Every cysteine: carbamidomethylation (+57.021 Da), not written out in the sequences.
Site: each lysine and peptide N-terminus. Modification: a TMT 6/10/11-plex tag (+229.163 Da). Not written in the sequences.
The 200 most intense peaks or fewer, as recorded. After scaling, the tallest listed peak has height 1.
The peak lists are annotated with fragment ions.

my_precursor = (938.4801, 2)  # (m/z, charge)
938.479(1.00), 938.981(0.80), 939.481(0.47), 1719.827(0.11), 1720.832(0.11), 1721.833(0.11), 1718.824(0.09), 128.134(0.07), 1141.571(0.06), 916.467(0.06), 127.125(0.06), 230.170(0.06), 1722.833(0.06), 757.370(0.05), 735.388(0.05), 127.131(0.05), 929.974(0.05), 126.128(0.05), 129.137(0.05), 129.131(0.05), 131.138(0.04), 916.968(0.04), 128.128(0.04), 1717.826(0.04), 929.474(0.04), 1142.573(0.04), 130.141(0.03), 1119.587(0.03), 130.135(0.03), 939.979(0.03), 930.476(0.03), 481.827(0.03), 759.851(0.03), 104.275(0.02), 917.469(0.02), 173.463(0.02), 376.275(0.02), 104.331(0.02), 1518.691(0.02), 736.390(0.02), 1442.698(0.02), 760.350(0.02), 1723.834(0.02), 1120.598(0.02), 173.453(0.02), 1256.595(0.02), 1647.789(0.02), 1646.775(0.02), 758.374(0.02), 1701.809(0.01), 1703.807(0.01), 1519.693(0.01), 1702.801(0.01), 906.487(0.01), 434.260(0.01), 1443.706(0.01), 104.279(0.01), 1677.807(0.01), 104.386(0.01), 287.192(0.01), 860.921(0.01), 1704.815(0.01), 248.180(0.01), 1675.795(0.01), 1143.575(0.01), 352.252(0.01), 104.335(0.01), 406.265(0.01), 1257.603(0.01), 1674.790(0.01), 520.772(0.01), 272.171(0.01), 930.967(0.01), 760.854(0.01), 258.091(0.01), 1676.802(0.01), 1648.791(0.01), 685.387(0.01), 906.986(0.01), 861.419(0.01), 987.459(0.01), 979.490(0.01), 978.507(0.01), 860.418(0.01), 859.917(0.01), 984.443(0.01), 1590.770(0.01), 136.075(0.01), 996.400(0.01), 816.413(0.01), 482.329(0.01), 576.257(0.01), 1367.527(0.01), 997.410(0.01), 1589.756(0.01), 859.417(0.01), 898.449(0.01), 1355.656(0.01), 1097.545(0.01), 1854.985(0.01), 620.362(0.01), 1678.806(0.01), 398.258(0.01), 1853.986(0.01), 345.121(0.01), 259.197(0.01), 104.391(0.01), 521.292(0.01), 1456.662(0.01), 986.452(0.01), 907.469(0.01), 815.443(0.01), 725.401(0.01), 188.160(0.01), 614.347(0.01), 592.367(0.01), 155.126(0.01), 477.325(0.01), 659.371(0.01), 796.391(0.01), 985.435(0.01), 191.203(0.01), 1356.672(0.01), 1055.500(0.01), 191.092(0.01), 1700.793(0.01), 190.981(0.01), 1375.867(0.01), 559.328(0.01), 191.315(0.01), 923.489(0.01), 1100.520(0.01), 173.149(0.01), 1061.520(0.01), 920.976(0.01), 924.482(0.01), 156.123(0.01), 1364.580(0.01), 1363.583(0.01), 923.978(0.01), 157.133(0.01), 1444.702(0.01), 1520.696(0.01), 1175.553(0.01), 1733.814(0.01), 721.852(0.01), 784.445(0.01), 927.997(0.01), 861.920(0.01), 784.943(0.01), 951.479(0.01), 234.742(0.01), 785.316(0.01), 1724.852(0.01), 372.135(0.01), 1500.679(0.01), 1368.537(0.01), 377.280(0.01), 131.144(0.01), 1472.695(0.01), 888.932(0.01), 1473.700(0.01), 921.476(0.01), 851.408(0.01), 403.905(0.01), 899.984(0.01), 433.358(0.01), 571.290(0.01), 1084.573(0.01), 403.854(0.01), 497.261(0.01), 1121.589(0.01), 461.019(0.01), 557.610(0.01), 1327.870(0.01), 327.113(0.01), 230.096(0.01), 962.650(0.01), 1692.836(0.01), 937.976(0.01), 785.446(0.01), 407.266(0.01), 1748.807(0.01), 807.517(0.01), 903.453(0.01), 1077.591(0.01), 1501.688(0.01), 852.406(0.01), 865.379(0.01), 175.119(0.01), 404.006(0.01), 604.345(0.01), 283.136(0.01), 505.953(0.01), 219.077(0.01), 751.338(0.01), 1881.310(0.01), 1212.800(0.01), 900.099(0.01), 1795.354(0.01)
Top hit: not identified
Measured neutral mass: 1874.946 Da

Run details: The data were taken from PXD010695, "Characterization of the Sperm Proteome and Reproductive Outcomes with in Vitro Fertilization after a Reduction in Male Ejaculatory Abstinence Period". Material from Homo sapiens was analysed. Sample conditions: material: sperm from semen; clinical group: normal. Proteolysis: trypsin. Instrument: Orbitrap Fusion, HCD.